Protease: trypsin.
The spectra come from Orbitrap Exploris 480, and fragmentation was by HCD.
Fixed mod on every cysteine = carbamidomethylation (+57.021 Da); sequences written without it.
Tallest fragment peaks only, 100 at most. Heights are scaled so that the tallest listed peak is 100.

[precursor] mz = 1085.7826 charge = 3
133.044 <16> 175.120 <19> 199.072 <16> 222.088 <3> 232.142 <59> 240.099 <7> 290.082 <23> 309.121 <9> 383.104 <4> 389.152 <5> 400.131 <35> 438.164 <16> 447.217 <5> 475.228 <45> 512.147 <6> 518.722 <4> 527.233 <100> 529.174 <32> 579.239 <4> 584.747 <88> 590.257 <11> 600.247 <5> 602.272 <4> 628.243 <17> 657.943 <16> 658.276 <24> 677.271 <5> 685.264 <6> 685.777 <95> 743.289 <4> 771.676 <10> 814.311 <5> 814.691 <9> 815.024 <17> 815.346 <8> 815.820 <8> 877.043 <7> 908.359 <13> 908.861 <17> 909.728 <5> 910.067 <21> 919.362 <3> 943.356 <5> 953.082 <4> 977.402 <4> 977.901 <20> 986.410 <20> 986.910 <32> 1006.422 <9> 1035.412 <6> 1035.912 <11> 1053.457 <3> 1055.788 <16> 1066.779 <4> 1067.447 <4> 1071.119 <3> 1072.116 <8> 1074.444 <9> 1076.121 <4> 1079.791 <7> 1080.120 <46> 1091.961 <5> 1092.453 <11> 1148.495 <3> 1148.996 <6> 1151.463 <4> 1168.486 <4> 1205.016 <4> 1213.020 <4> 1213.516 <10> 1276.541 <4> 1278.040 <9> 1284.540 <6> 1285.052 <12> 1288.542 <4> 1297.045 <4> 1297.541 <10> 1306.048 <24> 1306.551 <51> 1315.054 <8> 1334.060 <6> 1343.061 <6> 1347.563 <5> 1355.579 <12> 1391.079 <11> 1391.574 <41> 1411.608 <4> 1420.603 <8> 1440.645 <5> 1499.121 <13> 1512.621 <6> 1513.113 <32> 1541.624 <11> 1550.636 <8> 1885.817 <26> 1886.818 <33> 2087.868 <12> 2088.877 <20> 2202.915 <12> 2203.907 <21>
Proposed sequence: (pyro)-QQCEVGEELIDRWGSDSDDCFRDNEGR (confidence 0.99)
Modified residues: cyclisation to pyroglutamate on the N-terminus
Error: -0.2 ppm
Matched intensity: 72%
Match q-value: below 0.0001
Residues whose order the peaks leave open: Q1-Q2, L9-D11, W13-S15, S17-D18, F21-R22, N24-E25
Annotation:
  175.120 y1
  232.142 y2
  475.228 y4
  590.257 y5
  447.217 y7++
  1053.457 y8
  527.233 y8++
  1168.486 y9
  584.747 y9++
  685.777 y11++
  743.289 y12++
  908.359 y15++
  986.410 y16++
  240.099 b2
  400.131 b3
  529.174 b4
  628.243 b5
  685.264 b6
  814.311 b7
  943.356 b8
  1284.540 b11
  1440.645 b12
  1885.817 b16
  2087.868 b18
  2202.915 b19
  1391.079 b23++
  1512.621 b25++
  518.722 y8-NH3++
  1151.463 y9-NH3
  677.271 y11-NH3++
  977.402 y16-H2O++
  977.901 y16-NH3++
  1035.412 y17-NH3++
  1091.961 y18-NH3++
  1148.495 y19-NH3++
  1213.020 y20-NH3++
  1306.048 y22-NH3++
  1355.579 y23-NH3++
  222.088 b2-H2O
  383.104 b3-NH3
  512.147 b4-NH3
  600.247 a5
  1079.791 prec-H2O+++
  1080.120 prec-NH3+++
  290.082 int. CE
  389.152 int. CEV
  579.239 int. DCFR
  133.044 imm C(cam)
  908.861 y15++ iso1
  986.910 y16++ iso1
  1035.912 y17-NH3++ iso1
  1092.453 y18-NH3++ iso1
  1148.996 y19-NH3++ iso1
  1213.516 y20-NH3++ iso1
  1306.551 y22-NH3++ iso1
  1886.818 b16 iso1
  2088.877 b18 iso1
  2203.907 b19 iso1